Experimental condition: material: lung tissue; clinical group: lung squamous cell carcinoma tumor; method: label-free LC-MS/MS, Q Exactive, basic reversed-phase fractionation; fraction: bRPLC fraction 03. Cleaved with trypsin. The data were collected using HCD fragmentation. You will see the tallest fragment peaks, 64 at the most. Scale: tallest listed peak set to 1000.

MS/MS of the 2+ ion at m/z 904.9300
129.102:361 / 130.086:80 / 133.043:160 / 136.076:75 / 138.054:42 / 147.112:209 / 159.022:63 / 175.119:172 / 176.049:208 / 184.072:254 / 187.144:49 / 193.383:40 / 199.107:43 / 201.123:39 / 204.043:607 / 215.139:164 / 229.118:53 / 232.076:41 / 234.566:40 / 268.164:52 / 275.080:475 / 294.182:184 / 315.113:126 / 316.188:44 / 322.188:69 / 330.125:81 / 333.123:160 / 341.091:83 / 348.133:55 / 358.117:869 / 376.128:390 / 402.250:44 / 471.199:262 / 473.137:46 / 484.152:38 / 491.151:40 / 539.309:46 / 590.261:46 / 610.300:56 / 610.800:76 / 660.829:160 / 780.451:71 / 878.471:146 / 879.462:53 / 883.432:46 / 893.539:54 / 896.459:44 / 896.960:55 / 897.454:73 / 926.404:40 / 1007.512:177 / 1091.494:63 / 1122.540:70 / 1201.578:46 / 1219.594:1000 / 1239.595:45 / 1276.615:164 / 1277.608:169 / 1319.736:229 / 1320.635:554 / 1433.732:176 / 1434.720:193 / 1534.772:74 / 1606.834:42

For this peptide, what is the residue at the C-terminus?
K, lysine.

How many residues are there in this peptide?
15 residues long.

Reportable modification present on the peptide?
Yes. On the peptide: carbamylation on the N-terminus and carbamidomethylation on C1.

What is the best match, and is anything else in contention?
- [Carbamyl]-C[Carbamidomethyl]ATITPDEARVEEFK (0.99)

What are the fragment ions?
ion	m/z
y1-H2O	129.102
y1-NH3	130.086
imm. C(cam)	133.043
y1	147.112
a1	176.049
int TI-CO	187.144
int TP	199.107
int VE-CO	201.123
b1	204.043
int TI	215.139
int VE	229.118
b2	275.080
y2	294.182
int TIT	316.188
a3	348.133
b3-H2O	358.117
b3	376.128
b4-H2O	471.199
b5	590.261
y10²⁺	610.300
y10²⁺ isotope	610.800
y11²⁺	660.829
y7	878.471
y8	1007.512
y9	1122.540
y10-H2O	1201.578
y10	1219.594
y11	1320.635
y12	1433.732
y13	1534.772

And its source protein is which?
Isocitrate dehydrogenase [NADP], mitochondrial (IDH2, P48735), residues 113 to 127.

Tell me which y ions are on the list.
y1, y2, y7, y8, y9, y10, y11, y12 and y13.

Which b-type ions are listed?
b1, b2, b3 and b5.